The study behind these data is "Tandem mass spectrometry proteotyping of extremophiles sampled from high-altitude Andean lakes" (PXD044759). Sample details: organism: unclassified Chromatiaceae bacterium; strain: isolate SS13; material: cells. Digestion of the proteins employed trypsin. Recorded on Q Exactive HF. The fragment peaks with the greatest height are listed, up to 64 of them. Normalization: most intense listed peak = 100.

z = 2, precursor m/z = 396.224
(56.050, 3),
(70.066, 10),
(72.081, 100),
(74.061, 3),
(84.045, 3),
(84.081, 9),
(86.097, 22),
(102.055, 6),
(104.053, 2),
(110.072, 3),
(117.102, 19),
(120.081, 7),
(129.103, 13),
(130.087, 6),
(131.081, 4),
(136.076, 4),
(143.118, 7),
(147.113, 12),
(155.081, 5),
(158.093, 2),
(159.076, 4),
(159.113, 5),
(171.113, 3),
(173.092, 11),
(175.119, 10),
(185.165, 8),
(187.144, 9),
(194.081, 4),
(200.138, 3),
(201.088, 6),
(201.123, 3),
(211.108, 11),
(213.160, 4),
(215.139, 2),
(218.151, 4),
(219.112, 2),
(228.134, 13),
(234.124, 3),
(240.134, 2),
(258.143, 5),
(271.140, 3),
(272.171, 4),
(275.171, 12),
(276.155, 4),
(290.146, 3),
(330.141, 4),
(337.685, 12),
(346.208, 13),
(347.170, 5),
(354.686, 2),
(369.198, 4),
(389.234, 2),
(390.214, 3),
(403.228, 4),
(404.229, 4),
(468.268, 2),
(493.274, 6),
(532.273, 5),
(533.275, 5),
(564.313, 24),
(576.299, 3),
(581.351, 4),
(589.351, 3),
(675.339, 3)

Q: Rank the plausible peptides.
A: VQAFAGAK
Probability: 99%
Other candidates: nothing close

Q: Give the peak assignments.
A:
- immonium V, 72.081
- y6+, 564.313
- b2+, 228.134
- y4+, 346.208
- y1-H2O+, 129.103
- y3+, 275.171
- y1+, 147.113
- b2-NH3+, 211.108
- immonium K-NH3, 84.081
- immonium F, 120.081
- y1-NH3+, 130.087
- y5+, 493.274
- internal-QAF, 347.170
- y3-NH3+, 258.143
- y2+, 218.151
- a2+, 200.138
- y2-NH3+, 201.123
- immonium Q-NH3, 84.045
- y7-NH3+, 675.339
- internal-AF, 219.112

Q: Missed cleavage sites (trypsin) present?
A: Missed sites: 0.

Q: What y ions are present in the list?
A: y1, y2, y3, y4, y5 and y6.

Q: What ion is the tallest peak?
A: m/z 72.081 is immonium V: the immonium ion of valine.